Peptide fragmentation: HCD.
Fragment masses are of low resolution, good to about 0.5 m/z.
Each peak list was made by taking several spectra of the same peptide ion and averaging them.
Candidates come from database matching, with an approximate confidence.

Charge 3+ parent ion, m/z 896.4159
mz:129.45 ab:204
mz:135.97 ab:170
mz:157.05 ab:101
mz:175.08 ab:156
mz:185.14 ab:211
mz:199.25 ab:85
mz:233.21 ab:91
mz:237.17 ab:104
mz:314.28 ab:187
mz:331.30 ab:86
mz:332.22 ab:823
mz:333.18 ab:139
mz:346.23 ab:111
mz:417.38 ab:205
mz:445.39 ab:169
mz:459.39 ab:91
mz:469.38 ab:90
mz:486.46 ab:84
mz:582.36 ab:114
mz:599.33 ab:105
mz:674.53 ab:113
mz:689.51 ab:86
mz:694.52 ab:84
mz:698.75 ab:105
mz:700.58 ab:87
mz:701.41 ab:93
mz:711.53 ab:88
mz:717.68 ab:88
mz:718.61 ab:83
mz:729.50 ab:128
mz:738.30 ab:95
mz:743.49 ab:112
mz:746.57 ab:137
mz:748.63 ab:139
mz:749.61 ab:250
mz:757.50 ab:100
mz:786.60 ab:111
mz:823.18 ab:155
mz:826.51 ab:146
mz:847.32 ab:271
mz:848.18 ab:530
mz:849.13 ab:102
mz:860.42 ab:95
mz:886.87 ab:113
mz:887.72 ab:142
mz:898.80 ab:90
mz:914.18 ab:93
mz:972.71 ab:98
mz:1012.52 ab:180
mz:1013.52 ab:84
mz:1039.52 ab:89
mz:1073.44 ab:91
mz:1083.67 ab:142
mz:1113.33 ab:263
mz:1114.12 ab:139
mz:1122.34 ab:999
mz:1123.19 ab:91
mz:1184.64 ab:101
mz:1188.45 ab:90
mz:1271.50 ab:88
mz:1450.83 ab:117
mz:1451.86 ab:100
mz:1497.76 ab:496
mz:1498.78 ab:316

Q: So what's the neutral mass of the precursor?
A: 2686.226 Da [(m/z − 1.00728) × 3].

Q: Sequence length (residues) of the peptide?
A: It has 25 residues.

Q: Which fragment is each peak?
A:
* 175.08 = y1
* 346.23 = y3
* 459.39 = y4
* 689.51 = y6
* 826.51 = y7
* 1012.52 = y9
* 1083.67 = y10
* 1184.64 = y11
* 1271.50 = y12
* 1497.76 = y14
* 749.61 = y14²⁺
* 823.18 = y15²⁺
* 972.71 = y18²⁺
* 1073.44 = y20²⁺
* 1122.34 = y21²⁺
* 185.14 = b2
* 332.22 = b3
* 445.39 = b4
* 314.28 = b3-H2O
* 743.49 = b14-H2O²⁺
* 1013.52 = y9 iso1
* 1498.78 = y14 iso1

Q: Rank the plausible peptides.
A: SPFIPSDANNFPESTAGEHTEIGNR
Posterior probability: 99%

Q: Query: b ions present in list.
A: b2, b3 and b4.